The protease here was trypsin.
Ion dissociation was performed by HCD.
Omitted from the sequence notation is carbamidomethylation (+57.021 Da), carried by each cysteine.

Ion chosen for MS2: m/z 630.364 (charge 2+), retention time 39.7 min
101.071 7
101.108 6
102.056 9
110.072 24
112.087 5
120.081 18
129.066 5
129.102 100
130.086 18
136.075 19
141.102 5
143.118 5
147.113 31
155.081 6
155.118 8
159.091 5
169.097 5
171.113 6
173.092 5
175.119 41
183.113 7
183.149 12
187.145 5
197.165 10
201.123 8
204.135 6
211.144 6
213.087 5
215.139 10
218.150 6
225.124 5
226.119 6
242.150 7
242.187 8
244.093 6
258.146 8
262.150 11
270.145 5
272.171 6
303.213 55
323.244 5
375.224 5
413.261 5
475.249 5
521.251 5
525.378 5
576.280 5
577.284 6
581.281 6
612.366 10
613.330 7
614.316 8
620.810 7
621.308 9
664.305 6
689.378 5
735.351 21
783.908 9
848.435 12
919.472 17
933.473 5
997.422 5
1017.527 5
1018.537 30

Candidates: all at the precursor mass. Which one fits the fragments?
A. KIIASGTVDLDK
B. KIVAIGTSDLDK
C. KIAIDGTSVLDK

B. The b and y ions that match come to 4 for A, 9 for B and 4 for C.

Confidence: 99%
Marked peaks: 101.108 (a1) | 129.102 (y1-H2O) | 130.086 (y1-NH3) | 147.113 (y1) | 242.150 (internal-AIG) | 242.187 (b2) | 323.244 (b3-H2O) | 375.224 (y3) | 525.378 (b5) | 577.284 (y5) | 735.351 (y7) | 848.435 (y8) | 919.472 (y9) | 1018.537 (y10)